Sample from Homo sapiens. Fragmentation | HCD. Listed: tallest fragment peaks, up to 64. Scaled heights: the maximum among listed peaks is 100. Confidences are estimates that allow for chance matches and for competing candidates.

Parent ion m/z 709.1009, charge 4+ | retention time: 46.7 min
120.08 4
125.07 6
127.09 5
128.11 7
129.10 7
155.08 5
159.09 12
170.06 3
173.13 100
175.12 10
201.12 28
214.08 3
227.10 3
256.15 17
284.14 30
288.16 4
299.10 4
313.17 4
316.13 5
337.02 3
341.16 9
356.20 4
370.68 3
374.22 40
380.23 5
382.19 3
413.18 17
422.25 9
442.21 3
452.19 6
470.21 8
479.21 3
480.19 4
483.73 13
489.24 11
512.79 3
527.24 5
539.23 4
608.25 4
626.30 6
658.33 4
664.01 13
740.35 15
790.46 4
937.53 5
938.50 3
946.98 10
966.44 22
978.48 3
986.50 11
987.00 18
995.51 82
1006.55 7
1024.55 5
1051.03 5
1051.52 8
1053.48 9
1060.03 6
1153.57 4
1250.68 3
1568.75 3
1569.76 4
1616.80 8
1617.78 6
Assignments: imm(F) at 120.08, internal GP-28 at 127.09, internal GP at 155.08, imm(W) at 159.09, a2 at 173.13, y1 at 175.12, b2 at 201.12, internal EP at 227.10, internal PW-28 at 256.15, internal PW at 284.14, b3 at 288.16, internal WE at 316.13, internal GPW at 341.16, y3-18 at 356.20, y6^2 at 370.68, y3 at 374.22, internal PWE at 413.18, internal PPAR at 422.25, internal HDQA at 452.19, internal GPWE at 470.21, y8^2 at 483.73, y4 at 489.24, y9^2 at 527.24, y5 at 626.30, y18^3 at 664.01, y6 at 740.35, y17^2 at 946.98, y8 at 966.44, y18-18^2 at 986.50, y18-17^2 at 987.00, y18^2 at 995.51, y19-18^2 at 1051.03, y19-17^2 at 1051.52, y9 at 1053.48, y19^2 at 1060.03, y14 at 1568.75
Candidates:
1. TVSSGPWEPPARPGTLFSPENHDQAR (firm)
Mods: none
Formula: C124H185N37O40
Calculated monoisotopic mass: 2832.3580 Da
Precursor error: +5.8 ppm
Explained intensity: 82%
Bond coverage: 13 of 25
Precursor neutral mass: 2832.374 Da
Order not shown by the fragments: T1-V2, S4-W7, P10-R12, P13-F17, P19-E20, Q24-A25